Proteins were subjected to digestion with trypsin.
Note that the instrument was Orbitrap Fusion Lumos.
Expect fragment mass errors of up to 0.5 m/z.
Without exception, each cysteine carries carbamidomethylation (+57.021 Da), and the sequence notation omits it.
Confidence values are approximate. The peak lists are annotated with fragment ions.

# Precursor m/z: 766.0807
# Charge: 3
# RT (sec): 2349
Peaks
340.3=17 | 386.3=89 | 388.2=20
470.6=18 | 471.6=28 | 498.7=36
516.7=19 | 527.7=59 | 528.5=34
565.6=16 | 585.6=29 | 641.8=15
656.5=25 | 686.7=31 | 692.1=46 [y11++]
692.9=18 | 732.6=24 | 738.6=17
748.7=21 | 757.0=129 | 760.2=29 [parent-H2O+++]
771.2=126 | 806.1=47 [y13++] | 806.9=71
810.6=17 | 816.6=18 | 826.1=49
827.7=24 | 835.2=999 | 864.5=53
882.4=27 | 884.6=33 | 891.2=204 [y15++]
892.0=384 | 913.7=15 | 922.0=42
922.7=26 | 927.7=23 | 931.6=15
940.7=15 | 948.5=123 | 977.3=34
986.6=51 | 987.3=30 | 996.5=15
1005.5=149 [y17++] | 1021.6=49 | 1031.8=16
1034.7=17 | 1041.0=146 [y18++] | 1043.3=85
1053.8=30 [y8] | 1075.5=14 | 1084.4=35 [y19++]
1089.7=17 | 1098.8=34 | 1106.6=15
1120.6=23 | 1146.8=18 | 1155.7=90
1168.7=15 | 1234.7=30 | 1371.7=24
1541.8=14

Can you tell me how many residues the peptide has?
20 residues in total.

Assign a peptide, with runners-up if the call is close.
* ESADLLGVETLDLLYVHRPR	0.98